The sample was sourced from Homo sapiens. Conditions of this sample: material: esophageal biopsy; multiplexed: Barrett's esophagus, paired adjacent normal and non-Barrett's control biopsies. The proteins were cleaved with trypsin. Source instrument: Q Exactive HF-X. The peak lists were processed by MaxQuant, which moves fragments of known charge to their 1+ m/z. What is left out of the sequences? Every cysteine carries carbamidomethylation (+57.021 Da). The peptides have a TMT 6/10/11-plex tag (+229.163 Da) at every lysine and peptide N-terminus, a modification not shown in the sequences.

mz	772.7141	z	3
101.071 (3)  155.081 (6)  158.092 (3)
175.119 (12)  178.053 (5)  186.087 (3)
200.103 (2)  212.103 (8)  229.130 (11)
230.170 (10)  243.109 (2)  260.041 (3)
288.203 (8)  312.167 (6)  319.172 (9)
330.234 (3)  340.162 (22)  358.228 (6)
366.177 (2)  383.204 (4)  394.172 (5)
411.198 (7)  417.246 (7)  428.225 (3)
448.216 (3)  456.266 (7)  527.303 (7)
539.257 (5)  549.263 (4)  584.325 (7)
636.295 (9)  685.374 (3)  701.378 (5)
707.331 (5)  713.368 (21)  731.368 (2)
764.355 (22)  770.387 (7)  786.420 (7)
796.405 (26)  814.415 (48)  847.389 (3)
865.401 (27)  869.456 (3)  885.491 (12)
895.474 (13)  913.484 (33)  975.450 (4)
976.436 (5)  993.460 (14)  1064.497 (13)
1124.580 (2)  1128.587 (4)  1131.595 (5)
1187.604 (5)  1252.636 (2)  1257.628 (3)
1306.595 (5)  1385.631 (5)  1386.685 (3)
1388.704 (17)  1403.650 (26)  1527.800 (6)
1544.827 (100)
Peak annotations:
175.119 → y1
319.172 → y3
448.216 → y4
549.263 → y5
636.295 → y6
707.331 → y7
764.355 → y8
865.401 → y9
993.460 → y10
1064.497 → y11
1306.595 → y14
1403.650 → y15
456.266 → b2
527.303 → b3
584.325 → b4
713.368 → b5
814.415 → b6
913.484 → b7
1124.580 → b10
1252.636 → b11
158.092 → y1-NH3
847.389 → y9-H2O
975.450 → y10-H2O
976.436 → y10-NH3
1385.631 → y15-H2O
796.405 → b6-H2O
895.474 → b7-H2O
685.374 → a5
786.420 → a6
885.491 → a7
155.081 → internal-PG
186.087 → internal-GQ
200.103 → internal-QA
212.103 → internal-PGG
243.109 → internal-GGQ
340.162 → internal-PGGQ
411.198 → internal-PGGQA
539.257 → internal-PGGQAQ
101.071 → Q immonium
230.170 → cleaved tag
Call: PEAGETVPGGQAQTGASTESGR
Match confidence: 99%
Modified residues: only the fixed ones | Formula: C91[13C]4H155N28[15N]O38 | Precursor error: +0.5 ppm | Explained intensity: 66% | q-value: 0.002 | Protein: Cornulin (CRNN, Q9UBG3) | Order not shown by the fragments: P1-E2, S20-G21